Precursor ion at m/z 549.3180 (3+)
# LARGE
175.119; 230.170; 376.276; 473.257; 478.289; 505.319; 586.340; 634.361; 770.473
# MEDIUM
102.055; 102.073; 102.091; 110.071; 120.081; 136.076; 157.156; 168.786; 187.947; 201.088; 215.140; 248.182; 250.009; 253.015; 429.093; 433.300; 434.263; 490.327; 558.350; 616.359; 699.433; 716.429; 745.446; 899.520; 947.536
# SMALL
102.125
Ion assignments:
376.28: y1 +K(tmt)
505.32: y2 +E
634.36: y3 +E
947.54: y6 +AEL
473.26: b2 +(tmt)-EN
586.34: b3 +L
699.43: b4 +I
770.47: b5 +A
899.52: b6 +E
616.36: y3-H2O
558.35: a3
201.09: int AE
102.06: imm(E)
230.17: whole tag
Ranked matches: {"(tmt)-ENLIAELEEK(tmt)": "99%"}
Calculated monoisotopic mass: 1644.9340 Da
Mass error: -1.1 ppm
Explained intensity: 59%
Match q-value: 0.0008

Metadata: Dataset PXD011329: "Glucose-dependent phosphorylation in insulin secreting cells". Sample: Rattus norvegicus. The sample: strain: INS-1E; material: cell lysate; medium: Krebs-Ringer bicarbonate HEPES buffer; multiplexed conditions: high glucose 16.7 mM and low glucose 2.5 mM at 5, 30 and 60 min. Protein digestion was performed with trypsin. What were the spectra measured on? LTQ Orbitrap Elite.